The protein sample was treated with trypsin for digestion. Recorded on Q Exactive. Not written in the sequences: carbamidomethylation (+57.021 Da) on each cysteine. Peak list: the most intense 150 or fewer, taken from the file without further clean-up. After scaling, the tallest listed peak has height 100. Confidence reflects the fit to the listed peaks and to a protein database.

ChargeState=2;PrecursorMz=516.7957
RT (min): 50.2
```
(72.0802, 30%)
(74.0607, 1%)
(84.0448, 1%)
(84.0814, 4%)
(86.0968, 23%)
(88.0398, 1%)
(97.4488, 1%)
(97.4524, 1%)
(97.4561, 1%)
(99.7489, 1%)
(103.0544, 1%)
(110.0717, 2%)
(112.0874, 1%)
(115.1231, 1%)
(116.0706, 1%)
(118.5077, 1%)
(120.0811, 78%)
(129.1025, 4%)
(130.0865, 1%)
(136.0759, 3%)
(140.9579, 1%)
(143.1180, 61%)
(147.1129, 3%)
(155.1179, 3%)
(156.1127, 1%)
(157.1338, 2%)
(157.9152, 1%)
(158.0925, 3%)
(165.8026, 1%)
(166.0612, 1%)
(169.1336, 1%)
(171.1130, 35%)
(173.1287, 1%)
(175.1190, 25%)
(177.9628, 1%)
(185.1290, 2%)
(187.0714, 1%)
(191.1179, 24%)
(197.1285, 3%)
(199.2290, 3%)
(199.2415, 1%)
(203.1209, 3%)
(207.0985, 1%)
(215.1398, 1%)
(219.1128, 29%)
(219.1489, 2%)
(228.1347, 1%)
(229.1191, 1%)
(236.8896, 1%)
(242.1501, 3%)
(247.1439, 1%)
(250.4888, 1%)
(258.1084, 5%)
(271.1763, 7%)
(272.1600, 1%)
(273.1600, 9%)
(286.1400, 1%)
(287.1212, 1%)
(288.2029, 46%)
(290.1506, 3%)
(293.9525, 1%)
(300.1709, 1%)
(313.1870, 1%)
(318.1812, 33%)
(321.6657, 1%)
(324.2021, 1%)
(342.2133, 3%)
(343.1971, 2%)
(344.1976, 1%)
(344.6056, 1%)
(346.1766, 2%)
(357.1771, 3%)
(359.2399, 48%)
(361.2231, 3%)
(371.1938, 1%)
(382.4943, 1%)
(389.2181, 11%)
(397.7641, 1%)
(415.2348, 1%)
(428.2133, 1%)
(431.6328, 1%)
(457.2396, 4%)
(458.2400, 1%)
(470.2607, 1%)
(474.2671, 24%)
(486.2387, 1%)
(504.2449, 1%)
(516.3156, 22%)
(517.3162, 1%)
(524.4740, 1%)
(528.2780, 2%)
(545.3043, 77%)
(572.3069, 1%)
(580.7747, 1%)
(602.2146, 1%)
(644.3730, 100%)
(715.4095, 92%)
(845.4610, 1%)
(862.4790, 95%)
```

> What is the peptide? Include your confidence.
- AVFAVADAIR 0.99

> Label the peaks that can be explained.
| m/z | ion |
|---|---|
| 72.0802 | Imm-V |
| 86.0968 | Imm-L/I |
| 88.0398 | Imm-D |
| 112.0874 | Imm-R-NH3 |
| 120.0811 | Imm-F |
| 143.1180 | a2 |
| 157.1338 | internal AI-CO |
| 158.0925 | y1-NH3 |
| 171.1130 | b2 |
| 175.1190 | y1 |
| 185.1290 | internal AI |
| 187.0714 | internal AD |
| 191.1179 | internal FA-CO |
| 219.1128 | internal FA |
| 219.1489 | internal VF-CO |
| 242.1501 | internal AVA |
| 247.1439 | internal VF |
| 258.1084 | internal ADA |
| 271.1763 | y2-NH3 |
| 286.1400 | internal VAD |
| 288.2029 | y2 |
| 300.1709 | b3-H2O |
| 318.1812 | b3 |
| 342.2133 | y3-NH3 |
| 357.1771 | internal AVAD |
| 359.2399 | y3 |
| 361.2231 | a4 |
| 371.1938 | internal ADAI |
| 389.2181 | b4 |
| 457.2396 | y4-NH3 |
| 458.2400 | y4-NH3 iso1 |
| 474.2671 | y4 |
| 528.2780 | y5-NH3 |
| 545.3043 | y5 |
| 644.3730 | y6 |
| 715.4095 | y7 |
| 862.4790 | y8 |

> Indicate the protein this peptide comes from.
Knotted carbamoyltransferase YgeW (ygeW, A0A0B7GWW4, Treponema phagedenis), residues 36 to 45.

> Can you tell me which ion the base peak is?
m/z 644.3730 is identified as y6, representing the last 6 residues (VADAIR), charge 1+.

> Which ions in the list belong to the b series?
b2, b3 and b4.